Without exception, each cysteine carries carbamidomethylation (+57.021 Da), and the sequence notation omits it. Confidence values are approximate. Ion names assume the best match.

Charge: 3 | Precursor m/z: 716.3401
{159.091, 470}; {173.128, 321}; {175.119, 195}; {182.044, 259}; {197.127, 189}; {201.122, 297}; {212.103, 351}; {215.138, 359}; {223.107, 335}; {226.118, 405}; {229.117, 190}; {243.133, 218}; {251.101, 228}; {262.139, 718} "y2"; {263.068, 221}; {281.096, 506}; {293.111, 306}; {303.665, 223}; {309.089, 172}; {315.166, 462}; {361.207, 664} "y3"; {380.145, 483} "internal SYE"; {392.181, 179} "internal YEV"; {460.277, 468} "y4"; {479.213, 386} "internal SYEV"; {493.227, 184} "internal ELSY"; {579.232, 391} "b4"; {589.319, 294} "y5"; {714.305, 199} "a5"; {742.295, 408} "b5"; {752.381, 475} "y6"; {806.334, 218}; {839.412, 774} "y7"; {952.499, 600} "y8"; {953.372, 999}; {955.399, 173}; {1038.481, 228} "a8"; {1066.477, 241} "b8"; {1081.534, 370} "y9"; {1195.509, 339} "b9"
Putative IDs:
1. FCNR[+0.9840]YPNIELSYEVVDK, 65%
2. FCN[+0.9840]RYPNIELSYEVVDK, 30%
Same sequence; the site is what is uncertain.
Protein: U5 small nuclear ribonucleoprotein 200 kDa helicase (SNRNP200, O75643)
Residues: 2010-2026
Observed mass: 2145.998 Da

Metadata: The study's record names Caenorhabditis elegans and Homo sapiens. Digestion of the proteins employed trypsin. The peptide ions were fragmented by HCD; the mass spectrometer was Q Exactive HF.